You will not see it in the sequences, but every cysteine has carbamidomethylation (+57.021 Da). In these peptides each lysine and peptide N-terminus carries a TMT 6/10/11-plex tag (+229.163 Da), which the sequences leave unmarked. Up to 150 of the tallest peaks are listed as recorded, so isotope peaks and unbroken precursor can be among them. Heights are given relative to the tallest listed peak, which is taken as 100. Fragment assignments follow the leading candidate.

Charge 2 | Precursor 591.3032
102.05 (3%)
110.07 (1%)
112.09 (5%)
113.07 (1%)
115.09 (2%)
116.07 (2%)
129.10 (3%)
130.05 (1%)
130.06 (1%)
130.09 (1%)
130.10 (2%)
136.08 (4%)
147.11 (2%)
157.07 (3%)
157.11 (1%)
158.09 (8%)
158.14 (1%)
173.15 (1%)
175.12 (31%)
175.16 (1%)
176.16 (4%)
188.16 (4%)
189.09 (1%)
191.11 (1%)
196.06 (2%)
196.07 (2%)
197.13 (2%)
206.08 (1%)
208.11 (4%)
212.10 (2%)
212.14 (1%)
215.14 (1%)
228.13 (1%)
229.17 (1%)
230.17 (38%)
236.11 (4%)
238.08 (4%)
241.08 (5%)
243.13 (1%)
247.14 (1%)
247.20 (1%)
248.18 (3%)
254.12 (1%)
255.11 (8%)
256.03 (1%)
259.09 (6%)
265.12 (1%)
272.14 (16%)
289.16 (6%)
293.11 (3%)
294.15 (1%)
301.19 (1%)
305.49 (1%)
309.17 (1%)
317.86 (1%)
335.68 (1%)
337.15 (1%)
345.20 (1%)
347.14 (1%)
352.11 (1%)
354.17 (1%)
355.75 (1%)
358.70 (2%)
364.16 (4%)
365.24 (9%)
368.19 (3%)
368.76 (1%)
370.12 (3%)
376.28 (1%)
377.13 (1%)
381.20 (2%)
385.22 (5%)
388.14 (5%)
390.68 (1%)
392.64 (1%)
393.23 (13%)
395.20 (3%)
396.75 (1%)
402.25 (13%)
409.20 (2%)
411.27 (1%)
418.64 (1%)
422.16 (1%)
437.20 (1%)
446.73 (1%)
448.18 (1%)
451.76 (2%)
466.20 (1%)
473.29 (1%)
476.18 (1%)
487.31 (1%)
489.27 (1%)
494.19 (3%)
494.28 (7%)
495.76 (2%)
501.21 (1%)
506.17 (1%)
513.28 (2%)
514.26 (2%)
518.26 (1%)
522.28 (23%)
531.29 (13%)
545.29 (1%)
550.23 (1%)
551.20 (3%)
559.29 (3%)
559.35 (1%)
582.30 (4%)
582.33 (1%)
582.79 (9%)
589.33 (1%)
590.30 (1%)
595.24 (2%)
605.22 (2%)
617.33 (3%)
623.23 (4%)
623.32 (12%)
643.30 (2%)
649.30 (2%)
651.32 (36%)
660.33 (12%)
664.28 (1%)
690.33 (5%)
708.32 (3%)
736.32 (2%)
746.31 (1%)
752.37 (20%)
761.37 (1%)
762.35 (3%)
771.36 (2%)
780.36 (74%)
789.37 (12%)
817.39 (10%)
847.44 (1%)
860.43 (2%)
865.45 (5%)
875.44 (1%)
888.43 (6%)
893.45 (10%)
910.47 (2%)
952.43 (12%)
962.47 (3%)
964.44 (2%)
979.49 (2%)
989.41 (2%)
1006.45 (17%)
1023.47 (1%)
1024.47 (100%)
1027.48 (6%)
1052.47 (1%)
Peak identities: immonium E 102.05 | immonium R-17 112.09 | immonium Y 136.08 | y1-18 157.11 | y1-17 158.09 | y1 175.12 | internal-EI-28 215.14 | internal-IN 228.13 | tag ion 230.17 | internal-EE-18 241.08 | internal-EI 243.13 | internal-EE 259.09 | y2-17 272.14 | y2 289.16 | a1 365.24 | internal-EEE-18 370.12 | y3-17 385.22 | internal-EEE 388.14 | b1 393.23 | y3 402.25 | a2 494.28 | y4-18 513.28 | y4-17 514.26 | b2 522.28 | y4 531.29 | precursor-18^2 582.30 | precursor-17^2 582.79 | a3 623.32 | y5-17 643.30 | b3 651.32 | y5 660.33 | a4 752.37 | b4-18 762.35 | y6-18 771.36 | b4 780.36 | y6 789.37 | a5 865.45 | b5-18 875.44 | b5 893.45
Potential peptides:
1. YEEEINR	99%
Mods: only the fixed ones
Calculated mass: 1180.5927 Da
Backbone bonds with an ion: 6 of 6
Order not shown by the fragments: none

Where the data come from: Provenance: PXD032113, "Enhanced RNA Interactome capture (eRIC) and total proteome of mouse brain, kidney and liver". Source organism: Mus musculus. Recorded for this sample: strain: C57BL/6J; genotype: wild type. Protease for the digest: trypsin. Measured on Orbitrap Fusion Lumos.